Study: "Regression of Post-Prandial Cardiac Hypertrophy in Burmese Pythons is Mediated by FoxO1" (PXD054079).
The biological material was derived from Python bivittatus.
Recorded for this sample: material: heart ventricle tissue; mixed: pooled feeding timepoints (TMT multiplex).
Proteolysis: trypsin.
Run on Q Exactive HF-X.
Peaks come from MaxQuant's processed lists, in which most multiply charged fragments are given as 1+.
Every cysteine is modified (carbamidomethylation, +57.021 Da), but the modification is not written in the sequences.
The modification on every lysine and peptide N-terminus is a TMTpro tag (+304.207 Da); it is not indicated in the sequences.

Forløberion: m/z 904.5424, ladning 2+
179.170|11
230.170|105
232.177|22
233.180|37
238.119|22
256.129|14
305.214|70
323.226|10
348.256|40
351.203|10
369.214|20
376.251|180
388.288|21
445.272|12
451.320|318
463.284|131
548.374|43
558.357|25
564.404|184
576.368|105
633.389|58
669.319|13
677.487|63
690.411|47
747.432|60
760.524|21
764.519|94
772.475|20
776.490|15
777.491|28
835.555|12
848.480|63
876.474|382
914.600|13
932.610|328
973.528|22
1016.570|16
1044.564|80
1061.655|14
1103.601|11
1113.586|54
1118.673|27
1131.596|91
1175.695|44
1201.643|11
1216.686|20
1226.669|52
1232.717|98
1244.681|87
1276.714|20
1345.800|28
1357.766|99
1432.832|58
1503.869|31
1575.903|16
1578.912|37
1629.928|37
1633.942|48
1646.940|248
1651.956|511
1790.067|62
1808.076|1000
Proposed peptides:
* ASLGGGEPASIIK 0.99
PTMs: only the fixed ones | Monoisotopic mass: 1807.0700 Da | Precursor error: +0.1 ppm | Share of listed intensity explained: 75% | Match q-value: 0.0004 | Taxon: Python bivittatus | Precursor neutral mass: 1807.070 Da | Residues whose order the peaks leave open: none
What each peak is: 238.12 = PAS-H2O internal, 256.13 = PAS internal, 305.21 = whole tag, 348.26 = a1, 369.21 = PASI internal, 376.25 = b1, 445.27 = b2-H2O, 451.32 = y1, 463.28 = b2, 548.37 = a3, 558.36 = b3-H2O, 564.40 = y2, 576.37 = b3, 633.39 = b4, 677.49 = y3, 690.41 = b5, 747.43 = b6, 764.52 = y4, 835.56 = y5, 848.48 = a7, 876.47 = b7, 914.60 = y6-H2O, 932.61 = y6, 973.53 = b8, 1016.57 = a9, 1044.56 = b9, 1061.66 = y7, 1103.60 = a10, 1113.59 = b10-H2O, 1118.67 = y8, 1131.60 = b10, 1175.70 = y9, 1216.69 = a11, 1226.67 = b11-H2O, 1232.72 = y10, 1244.68 = b11, 1345.80 = y11, 1357.77 = b12, 1432.83 = y12, 1808.08 = p